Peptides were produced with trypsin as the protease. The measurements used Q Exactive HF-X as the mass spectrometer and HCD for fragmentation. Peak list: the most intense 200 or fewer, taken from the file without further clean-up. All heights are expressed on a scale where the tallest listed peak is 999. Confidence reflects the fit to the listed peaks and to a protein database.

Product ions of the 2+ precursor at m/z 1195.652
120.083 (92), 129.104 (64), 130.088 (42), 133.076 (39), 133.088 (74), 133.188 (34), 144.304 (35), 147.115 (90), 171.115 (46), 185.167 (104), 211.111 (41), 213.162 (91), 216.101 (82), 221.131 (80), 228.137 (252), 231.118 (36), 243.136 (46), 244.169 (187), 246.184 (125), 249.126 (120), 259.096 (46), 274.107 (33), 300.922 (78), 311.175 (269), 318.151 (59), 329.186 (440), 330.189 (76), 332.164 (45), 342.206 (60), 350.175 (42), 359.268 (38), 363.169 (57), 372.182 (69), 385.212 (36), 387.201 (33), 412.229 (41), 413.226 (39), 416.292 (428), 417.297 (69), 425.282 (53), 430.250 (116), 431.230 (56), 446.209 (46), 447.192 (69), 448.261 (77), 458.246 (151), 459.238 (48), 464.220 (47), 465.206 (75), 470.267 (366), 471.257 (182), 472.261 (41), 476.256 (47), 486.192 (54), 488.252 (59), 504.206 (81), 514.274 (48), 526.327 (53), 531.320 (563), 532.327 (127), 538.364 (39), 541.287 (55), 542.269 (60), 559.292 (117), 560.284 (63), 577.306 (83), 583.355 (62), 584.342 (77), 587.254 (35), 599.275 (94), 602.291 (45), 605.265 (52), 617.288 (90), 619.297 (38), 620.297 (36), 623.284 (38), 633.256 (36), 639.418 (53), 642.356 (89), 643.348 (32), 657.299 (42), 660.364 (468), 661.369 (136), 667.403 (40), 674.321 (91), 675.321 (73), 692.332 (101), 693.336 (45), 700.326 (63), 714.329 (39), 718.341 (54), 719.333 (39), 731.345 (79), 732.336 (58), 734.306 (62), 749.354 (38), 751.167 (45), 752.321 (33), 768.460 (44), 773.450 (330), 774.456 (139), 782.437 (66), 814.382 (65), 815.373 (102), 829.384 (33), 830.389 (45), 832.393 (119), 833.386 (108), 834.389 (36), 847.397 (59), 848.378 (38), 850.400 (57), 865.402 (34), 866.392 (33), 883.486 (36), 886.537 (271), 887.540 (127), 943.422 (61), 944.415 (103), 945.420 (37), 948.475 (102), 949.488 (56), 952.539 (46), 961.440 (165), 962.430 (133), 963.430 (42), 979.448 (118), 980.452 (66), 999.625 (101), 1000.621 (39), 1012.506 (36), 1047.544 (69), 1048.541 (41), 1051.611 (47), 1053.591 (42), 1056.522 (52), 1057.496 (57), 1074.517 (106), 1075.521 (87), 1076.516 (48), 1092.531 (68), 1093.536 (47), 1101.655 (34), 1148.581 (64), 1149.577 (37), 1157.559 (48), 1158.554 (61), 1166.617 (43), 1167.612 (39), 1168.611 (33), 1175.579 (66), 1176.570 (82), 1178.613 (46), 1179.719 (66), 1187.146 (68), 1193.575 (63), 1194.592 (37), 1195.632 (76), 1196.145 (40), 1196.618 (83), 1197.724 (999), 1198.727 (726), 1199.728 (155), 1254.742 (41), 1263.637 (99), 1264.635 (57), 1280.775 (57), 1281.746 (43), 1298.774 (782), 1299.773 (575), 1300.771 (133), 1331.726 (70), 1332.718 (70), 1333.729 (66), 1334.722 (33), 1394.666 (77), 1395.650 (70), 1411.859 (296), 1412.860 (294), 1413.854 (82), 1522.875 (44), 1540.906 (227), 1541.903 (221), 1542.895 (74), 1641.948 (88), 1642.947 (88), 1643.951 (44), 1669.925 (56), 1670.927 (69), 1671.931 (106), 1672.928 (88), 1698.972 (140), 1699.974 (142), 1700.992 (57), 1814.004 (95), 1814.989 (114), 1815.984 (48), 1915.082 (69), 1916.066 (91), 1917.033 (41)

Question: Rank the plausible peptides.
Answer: LNTFTDGTEITPTLLIEN(+0.98)GIVK
Confidence: 0.99

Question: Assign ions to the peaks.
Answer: 120.08 imm. F, 129.10 y(1)-H2O, 130.09 y(1)-NH3, 147.12 y(1), 171.12 internal-GI, 185.17 internal-IV-CO, 211.11 b(2)-NH3, 213.16 internal-IV, 216.10 internal-NT, 221.13 internal-TF-CO, 228.14 b(2), 231.12 internal-TF-H2O, 243.14 internal-EI, 246.18 y(2), 249.13 internal-TF, 274.11 internal-TDG, 311.18 b(3)-H2O, 329.19 b(3), 330.19 b(3) 13C, 332.16 internal-TFT-H2O, 350.18 internal-TFT, 359.27 y(3), 363.17 internal-NTF, 385.21 internal-N(+0.98)GIV, 416.29 y(4), 417.30 y(4) 13C, 425.28 internal-PTLL, 448.26 a(4), 458.25 b(4)-H2O, 464.22 internal-NTFT, 465.21 internal-TFTD, 476.26 b(4), 531.32 y(5), 532.33 y(5) 13C, 538.36 internal-PTLLI, 559.29 b(5)-H2O, 560.28 b(5)-NH3, 577.31 b(5), 642.36 y(6)-H2O, 660.36 y(6), 661.37 y(6) 13C, 674.32 b(6)-H2O, 675.32 b(6)-H2O 13C, 692.33 b(6), 693.34 b(6) 13C, 731.35 b(7)-H2O, 732.34 b(7)-NH3, 749.35 b(7), 773.45 y(7), 774.46 y(7) 13C, 832.39 b(8)-H2O, 833.39 b(8)-NH3, 834.39 b(8)-NH3 13C, 850.40 b(8), 886.54 y(8), 887.54 y(8) 13C, 961.44 b(9)-H2O, 962.43 b(9)-NH3, 963.43 b(9)-NH3 13C, 979.45 b(9), 980.45 b(9) 13C, 999.63 y(9), 1000.62 y(9) 13C, 1074.52 b(10)-H2O, 1075.52 b(10)-H2O 13C, 1076.52 b(10)-H2O 13C2, 1092.53 b(10), 1093.54 b(10) 13C, 1175.58 b(11)-H2O, 1179.72 y(11)-H2O, 1187.15 precursor-NH3²⁺, 1193.58 b(11), 1197.72 y(11), 1198.73 y(11) 13C, 1199.73 y(11) 13C2, 1281.75 y(12)-NH3, 1298.77 y(12), 1299.77 y(12) 13C, 1300.77 y(12) 13C2, 1411.86 y(13), 1412.86 y(13) 13C, 1413.85 y(13) 13C2, 1540.91 y(14), 1541.90 y(14) 13C, 1542.90 y(14) 13C2, 1641.95 y(15), 1642.95 y(15) 13C, 1643.95 y(15) 13C2, 1698.97 y(16), 1699.97 y(16) 13C, 1814.00 y(17)